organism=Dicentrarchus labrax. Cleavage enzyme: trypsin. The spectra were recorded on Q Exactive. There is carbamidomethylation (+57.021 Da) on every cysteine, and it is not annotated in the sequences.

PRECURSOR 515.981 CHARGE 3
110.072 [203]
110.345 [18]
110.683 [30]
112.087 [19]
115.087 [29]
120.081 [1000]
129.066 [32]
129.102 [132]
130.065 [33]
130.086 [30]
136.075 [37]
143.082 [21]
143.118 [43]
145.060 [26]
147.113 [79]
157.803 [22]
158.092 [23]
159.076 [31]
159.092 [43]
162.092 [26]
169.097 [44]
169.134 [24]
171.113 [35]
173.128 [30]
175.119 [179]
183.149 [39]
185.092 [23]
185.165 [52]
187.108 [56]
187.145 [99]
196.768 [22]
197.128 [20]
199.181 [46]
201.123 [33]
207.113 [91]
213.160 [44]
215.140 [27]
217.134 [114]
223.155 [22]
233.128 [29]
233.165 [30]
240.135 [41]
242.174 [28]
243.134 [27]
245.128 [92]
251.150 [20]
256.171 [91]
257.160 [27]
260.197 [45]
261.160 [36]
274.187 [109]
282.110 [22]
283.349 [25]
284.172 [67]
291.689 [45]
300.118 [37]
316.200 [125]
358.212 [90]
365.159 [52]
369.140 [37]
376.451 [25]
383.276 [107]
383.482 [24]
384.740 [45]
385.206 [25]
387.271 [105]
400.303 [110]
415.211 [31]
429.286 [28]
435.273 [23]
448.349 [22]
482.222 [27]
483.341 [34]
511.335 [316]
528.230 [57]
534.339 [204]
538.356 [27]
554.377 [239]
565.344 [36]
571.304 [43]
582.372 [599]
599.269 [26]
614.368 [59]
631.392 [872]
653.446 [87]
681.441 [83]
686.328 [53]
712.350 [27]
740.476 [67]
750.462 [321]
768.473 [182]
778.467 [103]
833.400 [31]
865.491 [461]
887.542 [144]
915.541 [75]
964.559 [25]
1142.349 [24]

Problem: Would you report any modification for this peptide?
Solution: No, there is none to report.

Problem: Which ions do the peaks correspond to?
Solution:
- 175.119: y1
- 274.187: y2
- 387.271: y3
- 534.339: y4
- 631.392: y5
- 316.200: y5(2+)
- 778.467: y6
- 865.491: y7
- 964.559: y8
- 383.276: b3
- 511.335: b4
- 256.171: b4(2+)
- 582.372: b5
- 291.689: b5(2+)
- 681.441: b6
- 768.473: b7
- 384.740: b7(2+)
- 915.541: b8
- 158.092: y1-NH3
- 257.160: y2-NH3
- 614.368: y5-NH3
- 565.344: b5-NH3
- 750.462: b7-H2O
- 483.341: a4
- 554.377: a5
- 653.446: a6
- 740.476: a7
- 887.542: a8
- 143.118: internal AV-CO
- 169.097: internal VS-H2O
- 171.113: internal AV
- 185.165: internal LV-CO
- 187.108: internal VS
- 213.160: internal LV
- 217.134: internal FP-CO
- 233.165: internal FL-CO
- 245.128: internal FP
- 261.160: internal FL
- 358.212: internal PFL
- 112.087: R-NH3 immonium
- 120.081: F immonium

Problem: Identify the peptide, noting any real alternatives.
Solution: RILQAVSFPFLVR (near certain, 99%)